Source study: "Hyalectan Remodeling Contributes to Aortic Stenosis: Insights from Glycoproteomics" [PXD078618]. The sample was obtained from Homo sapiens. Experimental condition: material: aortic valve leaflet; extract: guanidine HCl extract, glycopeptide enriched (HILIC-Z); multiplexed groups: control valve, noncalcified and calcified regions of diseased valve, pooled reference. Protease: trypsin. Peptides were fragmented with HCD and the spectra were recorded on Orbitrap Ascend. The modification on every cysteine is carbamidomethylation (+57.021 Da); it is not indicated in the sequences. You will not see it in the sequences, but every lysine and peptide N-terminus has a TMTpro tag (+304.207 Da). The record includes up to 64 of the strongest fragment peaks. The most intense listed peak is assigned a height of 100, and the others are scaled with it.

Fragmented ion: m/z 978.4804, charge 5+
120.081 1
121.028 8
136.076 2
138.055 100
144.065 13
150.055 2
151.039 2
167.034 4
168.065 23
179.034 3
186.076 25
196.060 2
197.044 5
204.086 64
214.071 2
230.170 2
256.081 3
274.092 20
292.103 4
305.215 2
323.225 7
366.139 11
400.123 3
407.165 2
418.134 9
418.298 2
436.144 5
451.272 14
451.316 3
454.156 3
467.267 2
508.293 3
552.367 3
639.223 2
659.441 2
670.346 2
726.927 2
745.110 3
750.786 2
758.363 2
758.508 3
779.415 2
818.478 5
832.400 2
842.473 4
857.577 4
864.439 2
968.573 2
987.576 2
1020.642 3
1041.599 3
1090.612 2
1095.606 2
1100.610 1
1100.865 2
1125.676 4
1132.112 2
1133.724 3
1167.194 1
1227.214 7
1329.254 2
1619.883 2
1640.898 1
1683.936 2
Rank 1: LLQVVYLHSNNITK carrying about 2637 Da of N-glycan of unsettled composition, taking the precursor as the M+1 isotope peak (confidence 0.90)
Measured neutral mass: 4887.366 Da
Annotation: ox HexNAc fragment (138.055), ox HexNAc (204.086), ox HexNAc-H2O (186.076), ox HexNAc-2H2O (168.065), ox NeuAc-H2O (274.092), ox HexNAc fragment (144.065), ox HexHexNAc (366.139), Y1 2+ (1227.214), Y1 3+ (818.478), Y0 2+ (1125.676), b5 (857.577), ox NeuAc (292.103), y1 (451.316), b4 (758.508), y2 (552.367), b7 (1133.724), b6 (1020.642), b3 (659.441), Y0 3+ (750.786), b1 (418.298), intact tag (305.215), imm. Y (136.076), y7-NH3 (1100.610)